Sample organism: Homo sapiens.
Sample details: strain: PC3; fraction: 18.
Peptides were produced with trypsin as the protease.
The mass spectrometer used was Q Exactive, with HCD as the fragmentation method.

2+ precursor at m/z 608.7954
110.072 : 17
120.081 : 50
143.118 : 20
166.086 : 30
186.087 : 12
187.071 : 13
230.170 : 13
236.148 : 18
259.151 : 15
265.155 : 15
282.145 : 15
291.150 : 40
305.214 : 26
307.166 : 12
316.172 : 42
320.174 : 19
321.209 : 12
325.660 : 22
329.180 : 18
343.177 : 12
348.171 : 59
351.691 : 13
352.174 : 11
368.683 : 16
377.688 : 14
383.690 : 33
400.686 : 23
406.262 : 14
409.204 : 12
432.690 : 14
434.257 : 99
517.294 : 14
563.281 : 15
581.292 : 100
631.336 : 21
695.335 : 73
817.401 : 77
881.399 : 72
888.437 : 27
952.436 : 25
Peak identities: 166.086 is y1 +F, 265.155 is y2 +V, 434.257 is b1 +[TMTpro]-E, 581.292 is b2 +M[Oxidation], 695.335 is b3 +N, 881.399 is b5 +AD, 952.436 is b6 +A, 517.294 is b2-CH4SO, 563.281 is b2-H2O, 631.336 is b3-CH4SO, 817.401 is b5-CH4SO, 888.437 is b6-CH4SO, 406.262 is a1, 186.087 is int(NA), 187.071 is int(AD), 120.081 is imm. F, 305.214 is intact tag
Shortlist:
* [TMTpro]-EM[Oxidation]NADAVF 0.99
Modified residues: a TMTpro tag on the N-terminus and oxidation on M2; Formula: C46[13C]7H82N10[15N]2O18S; Cleavages seen: 6 of 7; Protein: Bifunctional 3'-phosphoadenosine 5'-phosphosulfate synthase 2 (PAPSS2, O95340); Location: 399-406; Protein's organism: Homo sapiens; Observed mass: 1215.576 Da; Stretches of unproven order: A4-D5